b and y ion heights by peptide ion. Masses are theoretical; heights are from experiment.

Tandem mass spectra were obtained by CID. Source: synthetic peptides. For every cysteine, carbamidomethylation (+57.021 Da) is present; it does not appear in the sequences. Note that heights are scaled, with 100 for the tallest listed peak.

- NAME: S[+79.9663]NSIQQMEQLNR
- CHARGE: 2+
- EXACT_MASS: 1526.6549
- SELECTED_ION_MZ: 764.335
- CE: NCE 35
m/z (Th),relative abundance %,label
1046.50,100.0,y8
659.35,59.0,y5
918.45,57.0,y7
530.30,52.0,y4
790.39,47.0,y6
289.16,28.0,y2
738.28,28.0,b6
402.25,26.0,y3
623.81,26.0,y10(2+)
1159.59,15.0,y9
482.16,14.0,b4
369.08,10.0,b3
610.22,9.0,b5
1246.62,9.0,y10
1353.55,9.0,b11
869.32,8.0,b7
998.36,8.0,b8
282.05,7.0,b2
580.30,6.0,y9(2+)
680.84,6.0,y11(2+)
1126.42,6.0,b9
1239.51,4.0,b10
523.76,3.0,y8(2+)
//

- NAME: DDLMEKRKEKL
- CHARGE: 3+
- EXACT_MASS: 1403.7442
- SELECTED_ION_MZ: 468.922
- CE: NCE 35
m/z (Th),relative abundance %,label
587.85,100.0,y9(2+)
531.31,90.2,y8(2+)
401.27,52.7,y6(2+)
637.33,40.3,b10(2+)
645.37,22.2,y10(2+)
231.06,15.3,b2
344.15,11.1,b3
573.28,6.9,b9(2+)
604.23,6.9,b5
337.22,4.2,y5(2+)
475.19,4.2,b4
260.20,2.8,y2
389.24,2.8,y3
444.72,2.8,b7(2+)
508.76,2.8,b8(2+)
517.33,2.8,y4
673.44,1.4,y5
//

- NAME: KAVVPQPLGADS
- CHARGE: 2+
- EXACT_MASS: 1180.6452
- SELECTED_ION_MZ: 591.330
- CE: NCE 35
m/z (Th),relative abundance %,label
784.38,100.0,y8
398.28,97.0,b4
623.39,38.0,b6
538.81,36.0,b11(2+)
559.27,36.0,y6
833.52,23.0,b8
961.58,23.0,b10
883.45,21.0,y9
299.21,13.0,b3
221.08,7.0,y2
349.14,6.0,y4
481.30,6.0,b10(2+)
890.55,6.0,b9
445.78,2.0,b9(2+)
495.33,2.0,b5
687.33,2.0,y7
292.11,1.0,y3
720.44,1.0,b7
1053.56,1.0,y11
1076.61,1.0,b11
//

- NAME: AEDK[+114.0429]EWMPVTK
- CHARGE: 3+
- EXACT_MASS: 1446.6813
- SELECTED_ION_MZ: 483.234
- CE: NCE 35
m/z (Th),relative abundance %,label
444.28,100.0,y4
445.73,44.0,y7(2+)
624.31,36.0,y9(2+)
575.32,34.0,y5
502.71,32.0,b7(2+)
437.19,26.0,b6(2+)
381.20,23.0,y6(2+)
222.64,16.0,y4(2+)
687.29,16.0,b5
344.15,13.0,b5(2+)
761.40,12.0,y6
201.09,8.0,b2
288.16,8.0,y5(2+)
688.83,7.0,y10(2+)
873.37,7.0,b6
316.11,4.0,b3
558.25,4.0,b4
651.30,4.0,b10(2+)
1004.41,4.0,b7
248.16,3.0,y2
566.79,3.0,y8(2+)
600.77,3.0,b9(2+)
279.63,2.0,b4(2+)
347.23,2.0,y3
551.24,2.0,b8(2+)
147.11,1.0,y1
//

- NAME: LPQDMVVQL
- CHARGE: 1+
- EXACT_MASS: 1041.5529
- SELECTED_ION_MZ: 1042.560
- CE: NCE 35
m/z (Th),relative abundance %,label
911.47,100.0,b8
684.34,65.0,b6
783.41,63.0,b7
585.27,14.0,b5
929.48,12.0,y8
454.23,7.0,b4
832.42,4.0,y7
339.20,2.0,b3
458.30,2.0,y4
589.34,2.0,y5
704.36,1.0,y6
//

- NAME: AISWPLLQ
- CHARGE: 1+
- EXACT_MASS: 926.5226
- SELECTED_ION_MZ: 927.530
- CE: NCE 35
m/z (Th),relative abundance %,label
470.30,100.0,y4
781.46,39.0,b7
656.38,23.0,y5
668.38,15.0,b6
743.41,14.0,y6
555.29,3.0,b5
260.16,2.0,y2
//

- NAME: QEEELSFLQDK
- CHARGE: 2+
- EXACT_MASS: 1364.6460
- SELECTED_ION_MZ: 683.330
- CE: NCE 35
m/z (Th),relative abundance %,label
737.38,100.0,y6
650.35,43.0,y5
850.47,39.0,y7
503.28,35.0,y4
1108.55,17.0,y9
390.20,14.0,y3
979.51,13.0,y8
262.14,8.0,y2
629.28,7.0,b5
1219.55,6.0,b10
258.11,4.0,b2
387.15,4.0,b3
516.19,4.0,b4
554.78,4.0,y9(2+)
369.20,3.0,y6(2+)
619.30,3.0,y10(2+)
716.31,3.0,b6
976.46,3.0,b8
425.74,2.0,y7(2+)
863.38,2.0,b7
1104.52,2.0,b9
1237.59,2.0,y10
490.26,1.0,y8(2+)
//

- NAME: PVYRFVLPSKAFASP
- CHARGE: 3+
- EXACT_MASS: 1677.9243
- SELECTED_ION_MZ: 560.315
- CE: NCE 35
m/z (Th),relative abundance %,label
782.44,100.0,b14(2+)
438.26,73.0,b7(2+)
875.51,63.0,b7
804.43,54.0,y8
402.72,46.0,y8(2+)
516.29,31.0,b4
741.91,30.0,y13(2+)
381.72,28.0,b6(2+)
762.43,26.0,b6
738.92,17.0,b13(2+)
791.44,15.0,y14(2+)
530.30,8.0,b9(2+)
707.37,8.0,y7
486.79,7.0,b8(2+)
459.26,6.0,y9(2+)
492.25,5.0,y5
508.79,4.0,y10(2+)
620.34,4.0,y6
663.36,4.0,b5
917.51,4.0,y9
203.10,3.0,y2
332.18,3.0,b5(2+)
360.19,3.0,b3
703.40,3.0,b12(2+)
197.13,2.0,b2
258.65,2.0,b4(2+)
354.19,2.0,y7(2+)
421.21,2.0,y4
594.35,1.0,b10(2+)
972.57,1.0,b8
//